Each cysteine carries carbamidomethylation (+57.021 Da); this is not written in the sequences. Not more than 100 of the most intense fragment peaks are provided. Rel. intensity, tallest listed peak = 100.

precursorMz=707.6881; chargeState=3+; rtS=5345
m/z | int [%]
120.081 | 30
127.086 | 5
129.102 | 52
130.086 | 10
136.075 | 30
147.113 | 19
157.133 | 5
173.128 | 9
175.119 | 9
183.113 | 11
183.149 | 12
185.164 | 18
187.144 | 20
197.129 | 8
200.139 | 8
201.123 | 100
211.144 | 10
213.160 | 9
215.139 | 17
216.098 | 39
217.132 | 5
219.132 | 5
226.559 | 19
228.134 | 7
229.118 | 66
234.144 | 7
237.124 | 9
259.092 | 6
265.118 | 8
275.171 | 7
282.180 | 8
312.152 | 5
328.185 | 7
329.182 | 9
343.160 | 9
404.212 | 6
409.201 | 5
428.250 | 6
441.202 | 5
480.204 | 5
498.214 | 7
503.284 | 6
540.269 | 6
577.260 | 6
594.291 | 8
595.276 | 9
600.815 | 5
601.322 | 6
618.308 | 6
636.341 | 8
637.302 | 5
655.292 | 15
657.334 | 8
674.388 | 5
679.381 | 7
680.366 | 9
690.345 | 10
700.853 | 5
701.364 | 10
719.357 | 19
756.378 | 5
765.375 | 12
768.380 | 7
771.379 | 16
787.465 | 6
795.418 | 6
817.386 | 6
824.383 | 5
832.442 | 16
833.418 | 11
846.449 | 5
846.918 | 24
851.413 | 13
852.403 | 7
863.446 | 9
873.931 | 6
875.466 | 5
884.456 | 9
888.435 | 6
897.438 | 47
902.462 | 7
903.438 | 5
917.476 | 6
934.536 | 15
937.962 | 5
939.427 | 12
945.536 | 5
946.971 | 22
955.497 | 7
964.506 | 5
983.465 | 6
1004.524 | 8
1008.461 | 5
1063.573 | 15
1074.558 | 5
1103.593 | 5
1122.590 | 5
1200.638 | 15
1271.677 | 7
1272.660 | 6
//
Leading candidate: DLVTYEEAHEFIERLEK
Confidence: very high
Formula: C95H145N23O32; Calculated monoisotopic mass: 2120.0426 Da; Explained intensity: 49%; Bond coverage: 12 of 16; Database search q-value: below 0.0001; Source protein: Hydrogenase, Fe-only (Ferpe_0862, H9UBT3); Position in protein: 269-285; Neutral mass: 2120.042 Da
Fragment assignments:
201.12  a(2)
229.12  b(2)
129.10  y(1)-H2O
897.44  y(14)++
136.08  Y immonium
120.08  F immonium
846.92  y(13)++
946.97  y(15)++
147.11  y(1)
185.16  LV-CO internal
934.54  y(7)
1063.57  y(8)
1200.64  y(9)
765.38  y(12)++
130.09  y(1)-NH3
329.18  y(5)-NH3++
237.12  TY-CO internal
213.16  LV internal
265.12  TY internal
636.34  y(10)++
328.19  b(3)
1271.68  y(10)
888.44  y(14)-H2O++
259.09  EE internal
787.47  y(6)
700.85  y(11)++
600.82  y(9)++
674.39  y(5)
756.38  y(12)-H2O++
937.96  y(15)-H2O++

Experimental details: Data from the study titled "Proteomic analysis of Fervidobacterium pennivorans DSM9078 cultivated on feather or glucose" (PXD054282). Species of origin: Fervidobacterium pennivorans DSM 9078. Experimental condition: strain: DSM 9078; genome: CP003260. Digested with trypsin. MS used: Orbitrap Exploris 480.